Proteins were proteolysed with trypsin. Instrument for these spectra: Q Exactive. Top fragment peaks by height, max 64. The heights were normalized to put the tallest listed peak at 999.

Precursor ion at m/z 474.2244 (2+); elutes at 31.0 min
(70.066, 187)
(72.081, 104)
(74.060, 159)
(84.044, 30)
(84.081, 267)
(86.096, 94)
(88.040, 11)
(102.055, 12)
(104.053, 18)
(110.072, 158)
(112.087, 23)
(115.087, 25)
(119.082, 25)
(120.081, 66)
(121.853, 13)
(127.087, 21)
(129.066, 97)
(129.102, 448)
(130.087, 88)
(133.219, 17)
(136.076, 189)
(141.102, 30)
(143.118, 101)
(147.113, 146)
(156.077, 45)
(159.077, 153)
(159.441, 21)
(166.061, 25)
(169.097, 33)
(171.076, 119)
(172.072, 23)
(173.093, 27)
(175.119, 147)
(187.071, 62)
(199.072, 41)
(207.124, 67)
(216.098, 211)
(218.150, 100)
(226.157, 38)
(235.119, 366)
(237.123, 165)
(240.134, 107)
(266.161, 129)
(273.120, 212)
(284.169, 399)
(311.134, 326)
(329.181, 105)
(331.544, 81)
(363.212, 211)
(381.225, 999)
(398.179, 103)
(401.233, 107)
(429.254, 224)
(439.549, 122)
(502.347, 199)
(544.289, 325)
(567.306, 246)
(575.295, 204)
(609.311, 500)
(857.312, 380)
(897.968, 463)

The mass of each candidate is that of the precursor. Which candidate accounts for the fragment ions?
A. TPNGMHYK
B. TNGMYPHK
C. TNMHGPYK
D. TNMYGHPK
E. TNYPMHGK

Option B, TNGMYPHK.

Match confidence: 99%
Peaks accounted for: 70.066 is imm. P, 74.060 is a1, 84.081 is imm. K-NH3, 104.053 is imm. M, 110.072 is imm. H, 129.102 is y1-H2O, 130.087 is y1-NH3, 136.076 is imm. Y, 147.113 is y1, 199.072 is b2-NH3, 216.098 is b2, 266.161 is y2-H2O, 273.120 is b3, 284.169 is y2, 363.212 is y3-H2O, 381.225 is y3, 398.179 is int YPH, 544.289 is y4